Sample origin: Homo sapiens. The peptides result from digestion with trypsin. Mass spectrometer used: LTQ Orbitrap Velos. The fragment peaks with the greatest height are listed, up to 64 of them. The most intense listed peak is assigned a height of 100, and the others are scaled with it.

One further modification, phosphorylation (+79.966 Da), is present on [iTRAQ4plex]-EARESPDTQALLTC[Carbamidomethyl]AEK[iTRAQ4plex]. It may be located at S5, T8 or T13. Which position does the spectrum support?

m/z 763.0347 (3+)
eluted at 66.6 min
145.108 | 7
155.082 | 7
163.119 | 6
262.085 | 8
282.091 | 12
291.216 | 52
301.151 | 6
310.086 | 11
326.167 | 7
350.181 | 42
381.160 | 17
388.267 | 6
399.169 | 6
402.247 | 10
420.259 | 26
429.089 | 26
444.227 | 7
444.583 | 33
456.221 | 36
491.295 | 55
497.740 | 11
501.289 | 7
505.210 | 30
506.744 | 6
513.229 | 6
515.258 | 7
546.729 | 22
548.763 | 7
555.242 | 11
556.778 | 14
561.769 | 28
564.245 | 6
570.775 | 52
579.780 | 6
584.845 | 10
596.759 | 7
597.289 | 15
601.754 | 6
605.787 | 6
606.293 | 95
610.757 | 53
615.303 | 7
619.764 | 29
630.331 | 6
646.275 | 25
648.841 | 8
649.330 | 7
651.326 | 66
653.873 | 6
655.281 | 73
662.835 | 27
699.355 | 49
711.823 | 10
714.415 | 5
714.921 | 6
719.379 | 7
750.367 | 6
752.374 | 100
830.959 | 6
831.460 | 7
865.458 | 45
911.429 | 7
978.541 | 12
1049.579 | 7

Modification at S5 explains b5^2 at 399.169 and b7^2 at 505.210; modification at T8 does not. Ion(s) b10^2 at 655.281, y5 at 752.374 and y6 at 865.458: match for S5, no match for T13. The modified site is S5, giving [iTRAQ4plex]-EARES[Phospho]PDTQALLTC[Carbamidomethyl]AEK[iTRAQ4plex].

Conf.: 0.99
What each peak is: 145.108: intact tag; 262.085: int TC[Carbamidomethyl]; 291.216: y1; 301.151: int TQA; 326.167: y4^2; 350.181: b5-98^2; 399.169: b5^2; 402.247: y2-18; 420.259: y2; 456.221: b7-98^2; 491.295: y3; 501.289: b3; 505.210: b7^2; 506.744: b8-98^2; 513.229: int PDTQA; 546.729: b8-18^2; 570.775: b9-98^2; 606.293: b10-98^2; 610.757: b9-18^2; 619.764: b9^2; 630.331: b4; 646.275: b10-18^2; 651.326: y4; 655.281: b10^2; 662.835: b11-98^2; 699.355: b5-98; 711.823: b11^2; 719.379: b12-98^2; 752.374: y5; 865.458: y6; 911.429: b7-98; 978.541: y7; 1049.579: y8